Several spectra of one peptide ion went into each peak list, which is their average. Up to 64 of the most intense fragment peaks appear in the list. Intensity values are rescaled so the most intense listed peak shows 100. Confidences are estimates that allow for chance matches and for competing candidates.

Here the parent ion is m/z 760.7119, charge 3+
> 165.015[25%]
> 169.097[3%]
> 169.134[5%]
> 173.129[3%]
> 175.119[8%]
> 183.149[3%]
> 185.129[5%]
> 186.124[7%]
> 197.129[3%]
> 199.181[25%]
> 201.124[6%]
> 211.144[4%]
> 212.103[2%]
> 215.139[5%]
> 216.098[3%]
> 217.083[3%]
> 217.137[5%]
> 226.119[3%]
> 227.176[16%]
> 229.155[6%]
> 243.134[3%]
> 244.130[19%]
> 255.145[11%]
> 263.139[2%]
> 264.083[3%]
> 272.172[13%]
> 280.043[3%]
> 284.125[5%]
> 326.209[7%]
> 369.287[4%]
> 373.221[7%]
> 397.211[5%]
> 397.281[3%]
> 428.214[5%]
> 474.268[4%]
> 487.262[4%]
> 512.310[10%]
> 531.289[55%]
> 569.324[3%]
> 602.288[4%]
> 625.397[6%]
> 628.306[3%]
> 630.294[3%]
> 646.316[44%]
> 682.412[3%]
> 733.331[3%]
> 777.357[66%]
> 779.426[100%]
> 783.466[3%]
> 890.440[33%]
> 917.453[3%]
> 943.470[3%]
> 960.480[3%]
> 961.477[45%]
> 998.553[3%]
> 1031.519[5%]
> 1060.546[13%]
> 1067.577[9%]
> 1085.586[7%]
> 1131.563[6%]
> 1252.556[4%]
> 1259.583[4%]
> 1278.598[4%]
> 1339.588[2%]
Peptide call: IIGIDLGTTNSC(+31.99)VAIMDGTTPR (0.99)
Modifications: dioxidation on C12; Monoisotopic mass: 2279.1137 Da; Bond coverage: 18 of 21; Source protein: Chaperone protein DnaK (dnaK, P0A6Y8); Taxon: Escherichia coli; Order not shown by the fragments: G3-I4, T9-N10
Ion assignments: 175.12 is y_1, 185.13 is internal AI, 199.18 is a_2, 216.10 is internal TN, 227.18 is b_2, 255.15 is y_2-NH3, 272.17 is y_2, 369.29 is a_4, 373.22 is y_3, 397.28 is b_4, 474.27 is y_4, 512.31 is b_5, 531.29 is y_5, 625.40 is b_6, 628.31 is y_6-H2O, 646.32 is y_6, 682.41 is b_7, 777.36 is y_7, 783.47 is b_8, 890.44 is y_8, 943.47 is y_9-H2O, 961.48 is y_9, 998.55 is b_10, 1060.55 is y_10, 1067.58 is b_11-H2O, 1085.59 is b_11

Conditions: Sampled organism(s): Escherichia coli. Ions fragmented via HCD.